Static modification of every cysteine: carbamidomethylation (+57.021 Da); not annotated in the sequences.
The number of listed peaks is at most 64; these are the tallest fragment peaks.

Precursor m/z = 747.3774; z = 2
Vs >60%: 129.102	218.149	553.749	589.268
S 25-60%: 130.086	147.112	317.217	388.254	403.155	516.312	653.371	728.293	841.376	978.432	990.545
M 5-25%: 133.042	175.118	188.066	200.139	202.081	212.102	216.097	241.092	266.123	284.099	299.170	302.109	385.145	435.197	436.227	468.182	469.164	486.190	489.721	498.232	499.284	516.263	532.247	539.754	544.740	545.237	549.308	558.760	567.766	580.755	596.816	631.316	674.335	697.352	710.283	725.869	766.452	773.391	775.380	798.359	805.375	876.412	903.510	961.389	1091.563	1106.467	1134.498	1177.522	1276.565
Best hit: [+43.0058]-GSNTTSHLHQAVAK
Match probability: 99%
Monoisotopic mass: 1492.7383 Da
Precursor mass error: +1.3 ppm
Explained intensity: 73%
Protein: Cytochrome b-c1 complex subunit 2, mitochondrial (UQCRC2, P22695)
Residues: 302-315
Neutral mass: 1492.740 Da
Order taken from the database: G1-S2
Annotation: 147.112 [y1], 218.149 [y2], 317.217 [y3], 388.254 [y4], 516.312 [y5], 653.371 [y6], 766.452 [y7], 903.510 [y8], 990.545 [y9], 188.066 [b2], 302.109 [b3], 403.155 [b4], 728.293 [b7], 841.376 [b8], 978.432 [b9], 489.721 [b9^2], 553.749 [b10^2], 1177.522 [b11], 589.268 [b11^2], 129.102 [y1-H2O], 130.086 [y1-NH3], 200.139 [y2-H2O], 499.284 [y5-NH3], 284.099 [b3-H2O], 385.145 [b4-H2O], 486.190 [b5-H2O], 710.283 [b7-H2O], 544.740 [b10-H2O^2], 545.237 [b10-NH3^2], 580.755 [b11-NH3^2], 202.081 [internal SN], 216.097 [internal NT], 266.123 [internal HQ], 299.170 [internal QAV], 436.227 [internal HQAV], 516.263 [internal HLHQ]

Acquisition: Sample origin: Homo sapiens. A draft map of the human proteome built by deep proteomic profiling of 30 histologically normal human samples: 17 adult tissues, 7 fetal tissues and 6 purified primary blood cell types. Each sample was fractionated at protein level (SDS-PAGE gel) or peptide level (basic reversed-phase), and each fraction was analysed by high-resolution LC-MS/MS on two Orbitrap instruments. Protein cleavage by trypsin. Ion dissociation was performed by HCD.